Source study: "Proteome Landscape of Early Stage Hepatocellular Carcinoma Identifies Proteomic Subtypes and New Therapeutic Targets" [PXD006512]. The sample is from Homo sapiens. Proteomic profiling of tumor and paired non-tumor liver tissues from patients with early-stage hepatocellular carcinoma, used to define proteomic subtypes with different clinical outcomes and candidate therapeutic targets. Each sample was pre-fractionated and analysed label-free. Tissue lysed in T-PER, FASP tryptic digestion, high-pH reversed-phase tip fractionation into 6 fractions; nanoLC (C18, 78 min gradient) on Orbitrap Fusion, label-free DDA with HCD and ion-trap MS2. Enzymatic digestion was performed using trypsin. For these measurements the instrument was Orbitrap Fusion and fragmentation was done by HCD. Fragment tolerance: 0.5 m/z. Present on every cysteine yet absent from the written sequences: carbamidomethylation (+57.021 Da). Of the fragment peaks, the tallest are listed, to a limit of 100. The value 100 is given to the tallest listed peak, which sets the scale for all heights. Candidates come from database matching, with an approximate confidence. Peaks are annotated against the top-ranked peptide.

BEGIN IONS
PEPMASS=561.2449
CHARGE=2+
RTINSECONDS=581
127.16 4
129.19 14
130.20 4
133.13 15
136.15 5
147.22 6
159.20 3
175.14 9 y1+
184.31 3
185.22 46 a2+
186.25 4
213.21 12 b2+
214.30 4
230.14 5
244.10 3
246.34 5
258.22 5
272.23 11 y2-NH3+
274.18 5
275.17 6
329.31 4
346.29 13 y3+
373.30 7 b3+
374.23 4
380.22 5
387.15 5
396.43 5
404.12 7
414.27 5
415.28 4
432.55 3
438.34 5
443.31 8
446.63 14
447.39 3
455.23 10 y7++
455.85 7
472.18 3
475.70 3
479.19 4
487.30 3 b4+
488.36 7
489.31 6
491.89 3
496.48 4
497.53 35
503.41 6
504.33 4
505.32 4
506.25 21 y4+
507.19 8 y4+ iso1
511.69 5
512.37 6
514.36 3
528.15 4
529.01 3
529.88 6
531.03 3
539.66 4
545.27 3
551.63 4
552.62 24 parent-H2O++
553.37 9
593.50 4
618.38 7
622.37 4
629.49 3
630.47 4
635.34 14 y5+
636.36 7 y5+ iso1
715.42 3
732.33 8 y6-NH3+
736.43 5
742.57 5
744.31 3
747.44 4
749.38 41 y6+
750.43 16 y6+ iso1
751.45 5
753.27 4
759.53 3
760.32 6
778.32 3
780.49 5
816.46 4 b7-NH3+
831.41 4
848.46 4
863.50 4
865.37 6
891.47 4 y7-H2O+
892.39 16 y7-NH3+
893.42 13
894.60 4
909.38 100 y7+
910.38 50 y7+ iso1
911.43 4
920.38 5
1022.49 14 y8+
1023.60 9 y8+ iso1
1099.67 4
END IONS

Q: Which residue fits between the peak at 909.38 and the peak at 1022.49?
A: The distance between the peaks is 113.11, which fits the residue mass of leucine or isoleucine (L/I), 113.08.

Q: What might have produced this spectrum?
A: VLCNECGNR (confidence 99%)

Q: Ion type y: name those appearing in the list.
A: y1, y3, y4, y5, y6, y7 and y8.

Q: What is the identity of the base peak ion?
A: At m/z 909.38 the ion is y7+, which denotes the last 7 residues (CNECGNR), charge 1+.

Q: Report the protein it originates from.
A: Transcription elongation factor A protein 3 (TCEA3, O75764), residues 336 to 344.

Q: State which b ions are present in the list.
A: b2, b3 and b4.